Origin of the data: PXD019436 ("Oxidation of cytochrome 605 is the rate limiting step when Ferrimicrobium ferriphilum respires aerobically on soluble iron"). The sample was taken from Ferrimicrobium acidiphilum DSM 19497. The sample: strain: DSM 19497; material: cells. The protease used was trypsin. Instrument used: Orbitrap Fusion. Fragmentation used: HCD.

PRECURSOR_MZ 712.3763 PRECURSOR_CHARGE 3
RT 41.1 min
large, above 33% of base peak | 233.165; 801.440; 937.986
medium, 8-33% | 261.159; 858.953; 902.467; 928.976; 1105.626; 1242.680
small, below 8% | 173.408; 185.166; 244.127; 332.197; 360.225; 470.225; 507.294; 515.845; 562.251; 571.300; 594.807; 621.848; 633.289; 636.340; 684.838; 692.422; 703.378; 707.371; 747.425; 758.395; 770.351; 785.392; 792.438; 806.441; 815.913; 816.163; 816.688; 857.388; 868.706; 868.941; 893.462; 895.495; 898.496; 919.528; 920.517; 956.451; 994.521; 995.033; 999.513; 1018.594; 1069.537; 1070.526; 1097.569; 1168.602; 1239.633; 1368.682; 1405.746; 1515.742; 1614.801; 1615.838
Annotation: 360.225 y3+ +VNK, 507.294 y4+ +F, 636.340 y5+ +Q(+0.98), 707.371 y6+ +A, 806.441 y7+ +V, 919.528 y8+ +L, 1018.594 y9+ +V, 1105.626 y10+ +S, 1242.680 y11+ +H, 621.848 y11++, 1405.746 y12+ +Y, 703.378 y12++, 801.440 y14++ +PV, 858.953 y15++ +D, 902.467 y16++ +S, 994.521 y18++ +IA, 261.159 b2+ +FI, 332.197 b3+ +A, 937.986 b17++, 244.127 y2-NH3+, 792.438 y14-H2O++, 893.462 y16-H2O++, 928.976 b17-H2O++, 233.165 a2+
Proposed peptide: FIASDPVYHSVLVAQ(+0.98)FVNK
Estimated probability: 95%
Error: -1.3 ppm
Matched intensity: 79%
Cleavages seen: 16 of 18
Protein: Small ribosomal subunit protein uS7 (rpsG, A0A0D8FWS8)
Position in protein: 11-29
Observed mass: 2134.107 Da